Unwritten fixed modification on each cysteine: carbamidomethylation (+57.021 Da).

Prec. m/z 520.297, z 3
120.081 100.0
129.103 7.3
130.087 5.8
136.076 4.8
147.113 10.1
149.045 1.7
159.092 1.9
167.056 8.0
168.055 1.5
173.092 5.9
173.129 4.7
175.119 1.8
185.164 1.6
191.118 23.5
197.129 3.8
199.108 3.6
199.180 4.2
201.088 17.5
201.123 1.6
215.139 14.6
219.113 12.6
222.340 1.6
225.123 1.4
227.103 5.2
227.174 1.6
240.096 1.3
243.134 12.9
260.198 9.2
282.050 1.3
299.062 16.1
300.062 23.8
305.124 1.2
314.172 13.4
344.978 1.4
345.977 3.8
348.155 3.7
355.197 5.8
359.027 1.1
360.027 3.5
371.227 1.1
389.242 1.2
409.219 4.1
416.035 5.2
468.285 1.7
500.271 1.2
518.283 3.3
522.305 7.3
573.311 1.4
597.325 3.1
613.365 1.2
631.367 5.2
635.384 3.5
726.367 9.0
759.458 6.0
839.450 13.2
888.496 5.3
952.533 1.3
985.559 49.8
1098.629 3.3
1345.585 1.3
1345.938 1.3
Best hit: FAELLPEKIEEIK, 0.99
Modifications: none
Calculated monoisotopic mass: 1557.8654 Da
Intensity explained: 74%
Cleavages seen: 11 of 12
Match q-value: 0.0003
Protein match: Citrate synthase (BJF96_g5019, A0A2J8E507)
Location: 43-55
Matched peaks:
120.081 100.0 immonium F
129.103 7.3 y1-H2O
130.087 5.8 y1-NH3
136.076 4.8 none
147.113 10.1 y1
149.045 1.7 none
159.092 1.9 none
167.056 8.0 none
168.055 1.5 none
173.092 5.9 internal-AE-CO
173.129 4.7 none
175.119 1.8 none
185.164 1.6 none
191.118 23.5 a2
197.129 3.8 none
199.108 3.6 internal-PE-CO
199.180 4.2 internal-LL-CO
201.088 17.5 internal-AE
201.123 1.6 none
215.139 14.6 internal-EL-CO
219.113 12.6 b2
222.340 1.6 none
225.123 1.4 internal-EL-H2O
227.103 5.2 internal-PE
227.174 1.6 internal-LL
240.096 1.3 none
243.134 12.9 internal-EL
260.198 9.2 y2
282.050 1.3 none
299.062 16.1 none
300.062 23.8 none
305.124 1.2 none
314.172 13.4 internal-AEL
344.978 1.4 none
345.977 3.8 none
348.155 3.7 b3
355.197 5.8 internal-PEK
359.027 1.1 none
360.027 3.5 none
371.227 1.1 y3-H2O
389.242 1.2 y3
409.219 4.1 none
416.035 5.2 none
468.285 1.7 internal-LPEK
500.271 1.2 y4-H2O
518.283 3.3 y4
522.305 7.3 none
573.311 1.4 none
597.325 3.1 internal-PEKIE
613.365 1.2 y5-H2O
631.367 5.2 y5
635.384 3.5 none
726.367 9.0 internal-PEKIEE
759.458 6.0 y6
839.450 13.2 none
888.496 5.3 y7
952.533 1.3 none
985.559 49.8 y8
1098.629 3.3 y9
1345.585 1.3 none
1345.938 1.3 none

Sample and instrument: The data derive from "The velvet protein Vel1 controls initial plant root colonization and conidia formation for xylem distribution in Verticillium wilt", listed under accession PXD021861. Sample source (organism): Verticillium dahliae JR2. Sample conditions: strain: JR2; material: mycelium; medium: potato dextrose medium; time: 72 h growth; extract: GFP-Trap affinity pull-down. Cleavage enzyme: trypsin. For these measurements the instrument was Q Exactive HF. The software merged each recognised isotope cluster into one peak at charge 1.